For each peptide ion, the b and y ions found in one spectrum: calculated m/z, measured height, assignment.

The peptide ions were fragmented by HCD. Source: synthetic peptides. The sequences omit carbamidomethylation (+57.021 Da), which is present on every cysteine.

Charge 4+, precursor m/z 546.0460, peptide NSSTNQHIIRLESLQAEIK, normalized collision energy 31
660.701[999] y17³⁺
260.197[813] y2
631.690[698] y16³⁺
650.385[632] y11²⁺
706.927[605] y12²⁺
147.113[597] y1
775.457[583] y13²⁺
689.711[506] y18³⁺
460.277[354] y4
202.082[342] b2
588.335[341] y5
896.507[245] y15²⁺
598.007[227] y15³⁺
861.450[200] b15²⁺
839.486[188] y14²⁺
788.451[165] y7
593.843[81] y10²⁺
697.363[71] b12²⁺
517.307[60] y13³⁺

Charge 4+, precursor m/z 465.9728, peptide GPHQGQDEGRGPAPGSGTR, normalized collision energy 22
287.651[999] y6²⁺
644.295[905] b13²⁺
477.242[367] y5
429.866[259] b13³⁺
506.768[175] y11²⁺
628.803[163] y13²⁺
462.217[156] b14³⁺
462.224[156] y14³⁺
420.220[136] y4
574.294[135] y6
333.188[88] y3
481.224[83] b15³⁺
481.231[83] y15³⁺
571.289[83] y12²⁺
560.250[68] b11²⁺
360.657[58] b7²⁺
721.332[57] b15²⁺
721.343[57] y15²⁺
210.614[44] y4²⁺
425.178[40] b8²⁺
406.187[39] b12³⁺
303.143[33] b6²⁺
373.836[24] b11³⁺
155.081[19] b2
605.279[18] b6
419.537[16] y13³⁺
292.140[14] b3
720.306[13] b7
276.167[12] y2
510.234[12] b16³⁺
175.119[9] y1
523.917[8] y16³⁺
531.739[8] b10²⁺
569.603[7] y17³⁺
381.195[7] y12³⁺
608.776[6] b12²⁺
167.098[3] y3²⁺
453.689[3] b9²⁺
239.114[3] b5²⁺

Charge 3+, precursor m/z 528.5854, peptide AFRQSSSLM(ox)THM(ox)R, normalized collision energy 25
560.261[999] y4
707.296[886] y5
764.369[854] b7
354.152[598] y5²⁺
322.154[575] y2
877.453[575] b8
410.694[510] y6²⁺
512.748[431] b9²⁺
459.213[417] y3
175.119[245] y1
280.634[229] y4²⁺
454.210[217] y7²⁺
230.110[215] y3²⁺
705.319[213] b12²⁺
439.230[210] b8²⁺
631.801[206] b11²⁺
677.337[185] b6
219.113[171] b2
1024.488[169] b9
382.688[161] b7²⁺
497.726[126] y8²⁺